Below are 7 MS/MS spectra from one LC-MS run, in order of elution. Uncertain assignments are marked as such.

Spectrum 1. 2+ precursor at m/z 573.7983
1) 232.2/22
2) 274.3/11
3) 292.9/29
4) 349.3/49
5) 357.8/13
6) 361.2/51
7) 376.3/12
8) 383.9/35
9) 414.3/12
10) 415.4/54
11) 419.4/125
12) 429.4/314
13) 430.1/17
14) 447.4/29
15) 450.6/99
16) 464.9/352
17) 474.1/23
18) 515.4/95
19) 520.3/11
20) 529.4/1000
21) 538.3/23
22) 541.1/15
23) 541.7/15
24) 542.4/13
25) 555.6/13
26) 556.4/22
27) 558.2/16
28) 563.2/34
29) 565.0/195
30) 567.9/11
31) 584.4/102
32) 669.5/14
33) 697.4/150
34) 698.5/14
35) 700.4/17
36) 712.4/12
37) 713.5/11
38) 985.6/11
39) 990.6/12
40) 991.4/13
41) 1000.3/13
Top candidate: [TMTpro]-AAHLC[Carbamidomethyl]AEA
Estimated probability: 99%
Fragment matches: b4++ 349.3 | a2 419.4 | b2-H2O or b5++ 429.4 | b2 447.4 | b6++ 464.9 | b7++ 529.4 | a3 556.4 | y5 563.2 | p-H2O++ 565.0 | b3 584.4 | b4 697.4 | b4 isotope 698.5

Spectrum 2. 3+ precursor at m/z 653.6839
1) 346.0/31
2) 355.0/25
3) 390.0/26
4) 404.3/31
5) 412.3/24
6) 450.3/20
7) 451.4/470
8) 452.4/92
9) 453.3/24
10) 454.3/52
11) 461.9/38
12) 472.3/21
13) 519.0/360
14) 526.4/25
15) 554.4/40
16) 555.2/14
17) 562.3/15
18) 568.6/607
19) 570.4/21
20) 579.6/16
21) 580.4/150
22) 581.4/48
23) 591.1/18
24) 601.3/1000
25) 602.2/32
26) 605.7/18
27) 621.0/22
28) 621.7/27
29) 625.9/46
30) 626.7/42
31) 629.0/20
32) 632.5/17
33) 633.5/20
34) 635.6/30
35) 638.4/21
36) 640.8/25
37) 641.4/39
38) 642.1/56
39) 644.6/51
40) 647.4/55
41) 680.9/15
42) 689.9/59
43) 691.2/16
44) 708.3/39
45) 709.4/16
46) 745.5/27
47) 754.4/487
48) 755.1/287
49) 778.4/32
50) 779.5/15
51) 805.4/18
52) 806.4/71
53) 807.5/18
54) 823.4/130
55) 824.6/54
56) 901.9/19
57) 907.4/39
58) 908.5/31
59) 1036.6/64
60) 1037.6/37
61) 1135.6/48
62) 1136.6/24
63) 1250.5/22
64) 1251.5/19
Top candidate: [TMTpro]-VNPYEEVDQEK[TMTpro] with an M+1 precursor
Estimated probability: 99%
Fragment matches: b1 404.3 | y4++ 412.3 | y1 451.4 | y1 isotope 452.4 | b5++ 454.3 | y5++ 461.9 | b6++ 519.0 | y6++ 526.4 | b7++ 568.6 | y2 580.4 | y2 isotope 581.4 | b8++ 625.9 | b9++ 689.9 | y3 708.3 | y3 isotope 709.4 | b10++ 754.4 | b4 778.4 | b4 isotope 779.5 | y4-NH3 806.4 | y4-NH3 isotope 807.5 | y4 823.4 | y4 isotope 824.6 | b5 907.4 | b6 1036.6 | b6 isotope 1037.6 | b7 1135.6 | b7 isotope 1136.6 | b8 1250.5 | b8 isotope 1251.5

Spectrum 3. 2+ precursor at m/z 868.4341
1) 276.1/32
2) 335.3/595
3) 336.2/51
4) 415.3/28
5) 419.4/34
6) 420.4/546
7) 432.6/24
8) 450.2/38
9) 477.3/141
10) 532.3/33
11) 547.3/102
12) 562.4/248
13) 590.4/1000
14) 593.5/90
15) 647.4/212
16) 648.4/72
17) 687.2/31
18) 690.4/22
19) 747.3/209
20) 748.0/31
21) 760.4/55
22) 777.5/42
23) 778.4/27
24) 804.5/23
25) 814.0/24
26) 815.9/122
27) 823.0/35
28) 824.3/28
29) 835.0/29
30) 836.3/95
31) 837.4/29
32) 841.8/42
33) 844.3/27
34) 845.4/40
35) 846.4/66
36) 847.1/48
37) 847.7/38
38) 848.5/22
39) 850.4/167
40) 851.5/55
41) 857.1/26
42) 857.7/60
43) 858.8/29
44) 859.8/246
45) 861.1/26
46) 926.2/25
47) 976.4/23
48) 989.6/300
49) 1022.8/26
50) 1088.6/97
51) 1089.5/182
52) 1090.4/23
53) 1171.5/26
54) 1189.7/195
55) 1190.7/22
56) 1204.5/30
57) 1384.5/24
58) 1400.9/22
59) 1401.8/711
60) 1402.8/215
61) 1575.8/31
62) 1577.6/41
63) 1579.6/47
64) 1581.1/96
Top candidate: [TMTpro]-NIDINDVTPN[Deamidated]C[Carbamidomethyl]R
Estimated probability: 99%
Fragment matches: y2 335.3 | b1 419.4 | y3 450.2 | b2 532.3 | y4 547.3 | b3 647.4 | y6 747.3 | b4 760.4 | y7-H2O 844.3 | y7-NH3 845.4 | b5-NH3 857.7 | b5-NH3 isotope 858.8 | p-H2O++ 859.8 | y8 976.4 | b6 989.6 | b7 1088.6 | y9 1089.5 | y9 isotope 1090.4 | b8 1189.7 | b8 isotope 1190.7 | y10 1204.5 | b10 1401.8 | b10 isotope 1402.8

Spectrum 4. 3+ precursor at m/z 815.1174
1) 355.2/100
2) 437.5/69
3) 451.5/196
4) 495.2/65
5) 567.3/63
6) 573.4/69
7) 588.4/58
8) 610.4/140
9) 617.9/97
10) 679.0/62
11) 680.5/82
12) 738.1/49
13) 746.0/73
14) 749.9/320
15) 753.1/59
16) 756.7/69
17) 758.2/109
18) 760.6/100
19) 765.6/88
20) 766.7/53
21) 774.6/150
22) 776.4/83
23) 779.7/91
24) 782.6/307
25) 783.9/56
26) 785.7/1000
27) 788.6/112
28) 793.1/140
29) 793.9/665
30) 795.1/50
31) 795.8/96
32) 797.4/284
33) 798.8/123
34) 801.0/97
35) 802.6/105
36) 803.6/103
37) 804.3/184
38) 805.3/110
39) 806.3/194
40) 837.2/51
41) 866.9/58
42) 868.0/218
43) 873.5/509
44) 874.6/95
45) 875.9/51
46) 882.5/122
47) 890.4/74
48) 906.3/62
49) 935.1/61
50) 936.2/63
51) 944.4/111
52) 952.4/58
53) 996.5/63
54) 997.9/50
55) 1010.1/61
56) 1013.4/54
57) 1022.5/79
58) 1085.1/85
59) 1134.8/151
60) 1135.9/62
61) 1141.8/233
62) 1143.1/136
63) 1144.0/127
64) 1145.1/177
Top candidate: [TMTpro]-IM[Oxidation]DVGWPELHAPPLDK[TMTpro] with an M+1 precursor
Estimated probability: 98%
Fragment matches: y1 451.5 | b3 680.5 | b10++ 749.9 | y4 776.4 | b11++ 785.7 | y11++ 804.3 | y5 873.5 | y5 isotope 874.6 | b13++ or y13++ 882.5 | y6 944.4 | b15++ 996.5 | b6 1022.5

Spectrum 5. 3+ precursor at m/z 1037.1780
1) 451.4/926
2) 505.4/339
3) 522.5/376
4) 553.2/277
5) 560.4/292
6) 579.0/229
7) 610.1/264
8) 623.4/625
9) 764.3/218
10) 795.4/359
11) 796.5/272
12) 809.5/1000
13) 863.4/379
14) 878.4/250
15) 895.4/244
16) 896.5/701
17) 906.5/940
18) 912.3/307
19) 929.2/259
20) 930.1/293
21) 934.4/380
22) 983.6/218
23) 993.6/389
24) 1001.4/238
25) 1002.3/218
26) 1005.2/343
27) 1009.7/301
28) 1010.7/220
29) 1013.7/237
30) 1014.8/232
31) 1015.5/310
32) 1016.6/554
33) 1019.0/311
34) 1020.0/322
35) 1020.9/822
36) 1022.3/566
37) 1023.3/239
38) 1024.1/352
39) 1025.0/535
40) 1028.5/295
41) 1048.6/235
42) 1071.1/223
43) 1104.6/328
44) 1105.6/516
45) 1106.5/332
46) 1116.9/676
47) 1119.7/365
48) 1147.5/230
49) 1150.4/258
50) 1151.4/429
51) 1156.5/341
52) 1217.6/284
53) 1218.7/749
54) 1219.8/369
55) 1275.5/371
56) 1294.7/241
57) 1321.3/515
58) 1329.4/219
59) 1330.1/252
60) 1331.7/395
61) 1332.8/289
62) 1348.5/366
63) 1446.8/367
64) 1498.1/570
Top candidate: [TMTpro]-AEGSDVANAVLDGADC[Trioxidation]IM[Oxidation]LSGETAK[TMTpro]
Estimated probability: 80%
Fragment matches: y1 451.4 | b2 or y7++ 505.4 | y2 522.5 | b9++ 560.4 | y8++ 579.0 | y3 623.4 | b5 764.3 | y5 809.5 | b6 863.4 | y6 896.5 | b7 934.4 | y7 1009.7 | y7 isotope 1010.7 | b8 1048.6 | b9 1119.7 | b20++ 1151.4 | y8 1156.5 | b10 1218.7 | b10 isotope 1219.8 | b24-H2O++ 1321.3 | b24++ 1330.1 | b11 1331.7 | b11 isotope 1332.8 | b12 1446.8

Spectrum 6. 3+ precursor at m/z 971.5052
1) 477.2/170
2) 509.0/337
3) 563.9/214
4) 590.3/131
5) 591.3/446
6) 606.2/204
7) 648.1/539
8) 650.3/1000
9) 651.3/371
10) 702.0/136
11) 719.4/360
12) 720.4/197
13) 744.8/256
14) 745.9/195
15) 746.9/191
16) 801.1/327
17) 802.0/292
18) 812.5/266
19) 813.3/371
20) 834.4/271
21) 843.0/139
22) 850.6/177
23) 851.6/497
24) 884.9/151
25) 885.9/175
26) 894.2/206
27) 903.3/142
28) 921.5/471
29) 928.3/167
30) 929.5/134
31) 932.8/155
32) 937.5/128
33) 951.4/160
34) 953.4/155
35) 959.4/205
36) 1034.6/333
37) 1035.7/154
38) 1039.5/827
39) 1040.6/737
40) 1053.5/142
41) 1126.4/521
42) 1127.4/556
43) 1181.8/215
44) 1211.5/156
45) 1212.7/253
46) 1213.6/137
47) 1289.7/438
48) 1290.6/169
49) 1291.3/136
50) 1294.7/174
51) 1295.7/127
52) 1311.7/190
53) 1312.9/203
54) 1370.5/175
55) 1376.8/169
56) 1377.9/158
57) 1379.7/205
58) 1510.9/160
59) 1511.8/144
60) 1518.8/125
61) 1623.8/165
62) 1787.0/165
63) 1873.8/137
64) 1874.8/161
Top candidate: [TMTpro]-STLIN[Deamidated]SLFLTDLYSPEYPGPSHR
Estimated probability: 95%
Fragment matches: y10++ 563.9 | b8++ 591.3 | b3 606.2 | b9++ 648.1 | y6 650.3 | y6 isotope 651.3 | y12++ 702.0 | b4 719.4 | b4 isotope 720.4 | b12++ 812.5 | y7 813.3 | b5 834.4 | b13-H2O++ 884.9 | b13++ 894.2 | b6-H2O 903.3 | b6 921.5 | b14++ 937.5 | b7 1034.6 | b7 isotope 1035.7 | y9 1039.5 | y10 1126.4 | b8 1181.8 | y11 1289.7 | y11 isotope 1290.6 | b9 1294.7 | b9 isotope 1295.7 | b11 1510.9 | b11 isotope 1511.8 | b12 1623.8 | b13 1787.0

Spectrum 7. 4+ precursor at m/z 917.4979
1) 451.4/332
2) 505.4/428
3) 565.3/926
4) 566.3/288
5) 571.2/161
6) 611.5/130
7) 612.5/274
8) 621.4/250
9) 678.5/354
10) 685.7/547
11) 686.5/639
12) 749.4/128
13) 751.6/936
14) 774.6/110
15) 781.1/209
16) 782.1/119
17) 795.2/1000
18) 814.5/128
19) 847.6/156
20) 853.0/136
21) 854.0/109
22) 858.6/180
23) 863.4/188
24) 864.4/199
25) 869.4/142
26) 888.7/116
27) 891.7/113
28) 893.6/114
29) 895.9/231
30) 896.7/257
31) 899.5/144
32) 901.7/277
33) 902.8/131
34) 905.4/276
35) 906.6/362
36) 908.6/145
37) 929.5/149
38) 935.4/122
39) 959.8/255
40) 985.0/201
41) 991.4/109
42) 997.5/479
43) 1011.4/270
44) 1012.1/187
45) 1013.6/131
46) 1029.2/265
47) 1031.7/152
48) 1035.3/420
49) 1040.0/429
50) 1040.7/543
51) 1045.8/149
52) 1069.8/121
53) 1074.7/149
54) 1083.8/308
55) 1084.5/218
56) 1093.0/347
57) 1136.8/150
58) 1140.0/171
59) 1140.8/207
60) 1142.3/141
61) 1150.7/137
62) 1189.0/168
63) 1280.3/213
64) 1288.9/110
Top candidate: [TMTpro]-TVPPAVTGITFLSGGQSEEEASIN[Deamidated]LNAINK[TMTpro]
Estimated probability: 35%
Could also be: [TMTpro]-TVPPAVTGITFLSGGQSEEEASINLN[Deamidated]AINK[TMTpro], 35%; [TMTpro]-TVPPAVTGITFLSGGQ[Deamidated]SEEEASINLNAINK[TMTpro], 10%
The fragments leave the site open.
Fragment matches (first sequence): y1 451.4 | b2 505.4 | y2 565.3 | y2 isotope 566.3 | y3 678.5 | y4 749.4 | y5 863.4 | b6 869.4 | b17++ 959.8 | y16++ 1011.4 | y17++ 1040.0 | y7-NH3 or y18-H2O++ 1074.7 | y18++ 1083.8 | y19++ 1140.0 | b9 1140.8 | b21++ 1189.0 | b23++ 1288.9

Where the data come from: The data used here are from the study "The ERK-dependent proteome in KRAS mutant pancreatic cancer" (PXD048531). Organism of origin: Homo sapiens. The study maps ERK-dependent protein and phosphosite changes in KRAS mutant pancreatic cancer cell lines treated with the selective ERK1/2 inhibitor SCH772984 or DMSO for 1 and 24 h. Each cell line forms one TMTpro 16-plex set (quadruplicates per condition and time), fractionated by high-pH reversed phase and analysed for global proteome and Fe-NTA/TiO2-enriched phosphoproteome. Sample conditions: material: cultured cells; health: pancreatic ductal adenocarcinoma (KRAS mutant); extract: total peptides (global proteome); multiplexed conditions: SCH772984 1 uM vs vehicle (DMSO), 1 h and 24 h; fraction: 8. Digestion enzyme: trypsin. The peptide ions were fragmented by CID; the mass spectrometer was Orbitrap Fusion Lumos. Low-resolution MS/MS; allow 0.5 m/z on fragment masses.